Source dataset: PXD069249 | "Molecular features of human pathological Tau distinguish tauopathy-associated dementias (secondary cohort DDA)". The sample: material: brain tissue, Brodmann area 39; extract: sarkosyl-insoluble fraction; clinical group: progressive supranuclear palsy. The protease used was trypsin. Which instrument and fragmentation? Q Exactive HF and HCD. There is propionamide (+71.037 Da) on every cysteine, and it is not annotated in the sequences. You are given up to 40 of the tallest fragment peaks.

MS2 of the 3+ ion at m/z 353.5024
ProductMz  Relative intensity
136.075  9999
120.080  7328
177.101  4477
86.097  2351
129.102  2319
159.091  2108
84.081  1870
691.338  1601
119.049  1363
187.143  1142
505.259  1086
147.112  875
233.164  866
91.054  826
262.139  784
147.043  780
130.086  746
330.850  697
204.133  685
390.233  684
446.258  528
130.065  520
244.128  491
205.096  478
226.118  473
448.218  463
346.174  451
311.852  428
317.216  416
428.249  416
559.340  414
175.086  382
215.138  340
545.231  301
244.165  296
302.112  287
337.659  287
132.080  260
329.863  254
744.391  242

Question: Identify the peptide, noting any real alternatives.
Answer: YGFWDKDK, probability 99%

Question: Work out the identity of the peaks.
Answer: 147.112 = y1 | 262.139 = y2 | 390.233 = y3 | 505.259 = y4 | 691.338 = y5 | 346.174 = y5++ | 448.218 = y7++ | 129.102 = y1-H2O | 130.086 = y1-NH3 | 244.128 = y2-H2O | 337.659 = y5-NH3++ | 177.101 = int(GF-CO) | 205.096 = int(GF) | 302.112 = int(WD) | 545.231 = int(WDKD) | 84.081 = immonium K-NH3 | 120.080 = immonium F | 136.075 = immonium Y | 159.091 = immonium W

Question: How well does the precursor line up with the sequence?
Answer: Using the theoretical m/z of 353.5029, one obtains an error of -1.4 ppm.